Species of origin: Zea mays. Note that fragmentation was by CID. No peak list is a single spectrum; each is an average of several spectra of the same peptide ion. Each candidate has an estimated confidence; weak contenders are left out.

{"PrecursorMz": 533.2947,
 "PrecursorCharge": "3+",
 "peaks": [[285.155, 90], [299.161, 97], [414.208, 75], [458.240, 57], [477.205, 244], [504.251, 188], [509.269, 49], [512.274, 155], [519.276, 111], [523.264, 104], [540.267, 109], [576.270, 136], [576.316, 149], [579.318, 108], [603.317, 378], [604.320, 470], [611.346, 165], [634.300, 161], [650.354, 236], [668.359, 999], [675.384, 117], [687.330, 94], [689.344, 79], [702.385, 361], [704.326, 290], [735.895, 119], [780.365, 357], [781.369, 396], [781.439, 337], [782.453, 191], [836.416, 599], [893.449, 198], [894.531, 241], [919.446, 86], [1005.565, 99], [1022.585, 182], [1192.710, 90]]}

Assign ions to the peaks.
668.359 (y(6)), 781.439 (y(7)), 704.326 (b(7)), 477.205 (b(5)), 894.531 (y(8)), 650.354 (y(6)-H2O), 782.453 (y(7) 13C), 1022.585 (y(9)), 611.346 (y(5)), 512.274 (y(4)), 576.270 (b(6)), 1005.565 (y(9)-NH3), 1192.710 (y(11)), 285.155 (int. NAV)

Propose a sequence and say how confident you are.
#1 AGYNAVQLIGVVEHK: 99%

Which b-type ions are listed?
b5, b6 and b7.

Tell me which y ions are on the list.
y4, y5, y6, y7, y8, y9 and y11.

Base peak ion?
Peak m/z 668.359 -> y(6): the last 6 residues (GVVEHK), charge 1+.